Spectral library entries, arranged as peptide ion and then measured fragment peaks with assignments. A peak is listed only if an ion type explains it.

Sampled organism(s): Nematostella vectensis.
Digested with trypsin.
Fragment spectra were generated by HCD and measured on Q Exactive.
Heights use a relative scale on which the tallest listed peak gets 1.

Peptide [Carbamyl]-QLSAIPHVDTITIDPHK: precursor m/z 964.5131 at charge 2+
- 144.077 (0.04) (a1);
- 147.113 (0.06) (y1);
- 172.072 (0.33) (b1);
- 207.126 (0.05) (internal PH-CO);
- 235.119 (0.51) (internal PH);
- 266.161 (0.05) (y2-H2O);
- 284.171 (0.10) (y2);
- 285.157 (0.32) (b2);
- 334.188 (0.04) (internal PHV);
- 354.177 (0.30) (b3-H2O);
- 363.214 (0.14) (y3-H2O);
- 372.187 (0.11) (b3);
- 381.224 (0.83) (y3);
- 425.214 (1.00) (b4-H2O);
- 443.225 (0.30) (b4);
- 449.215 (0.06) (internal PHVD);
- 496.248 (0.07) (y4);
- 556.310 (0.08) (b5);
- 638.342 (0.05) (y11(2+));
- 663.344 (0.07) (internal PHVDTI);
- 686.864 (0.35) (y12(2+));
- 710.381 (0.08) (y6);
- 878.977 (0.04) (y16(2+));
- 879.485 (0.05) (y16(2+) M+1);
- 924.519 (0.07) (y8);
- 956.007 (0.06) (precursor-NH3(2+));
- 1039.541 (0.10) (y9);
- 1138.614 (0.08) (y10);
- 1275.667 (0.06) (y11);
- 1354.723 (0.05) (y12-H2O);
- 1372.722 (0.92) (y12);
- 1485.817 (0.05) (y13);
- 1530.796 (0.04) (b14-NH3);
- 1547.809 (0.17) (b14)
Probability: 0.90

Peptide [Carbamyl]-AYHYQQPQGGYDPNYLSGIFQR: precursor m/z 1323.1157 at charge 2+
- 273.134 (0.03) (internal YH-CO);
- 292.128 (0.02) (internal YQ);
- 301.129 (0.07) (internal YH);
- 303.178 (0.03) (y2);
- 429.190 (0.03) (internal HYQ);
- 450.246 (0.10) (y3);
- 464.191 (0.02) (internal YHY);
- 557.246 (0.05) (internal HYQQ);
- 563.327 (0.02) (y4);
- 618.252 (0.04) (internal PQGGYD);
- 620.351 (0.07) (y5);
- 707.386 (0.14) (y6);
- 816.336 (0.04) (b6-H2O);
- 820.466 (0.08) (y7);
- 906.437 (0.02) (y16(2+));
- 983.529 (0.04) (y8);
- 1116.490 (0.03) (b9);
- 1177.603 (0.04) (y10-NH3);
- 1184.559 (0.06) (y20(2+));
- 1194.626 (1.00) (y10);
- 1266.088 (0.02) (y21(2+));
- 1266.586 (0.05) (y21(2+) M+1);
- 1309.652 (0.07) (y11);
- 1314.111 (0.11) (precursor-H2O(2+));
- 1433.575 (0.04) (b12-H2O);
- 1472.709 (0.03) (y12);
- 1529.731 (0.04) (y13);
- 1586.759 (0.09) (y14);
- 1794.857 (0.05) (y16-NH3);
- 1811.868 (0.53) (y16);
- 1939.920 (0.08) (y17);
- 2050.971 (0.05) (y18-NH3);
- 2067.997 (0.06) (y18);
- 2231.064 (0.06) (y19)
Probability: 0.90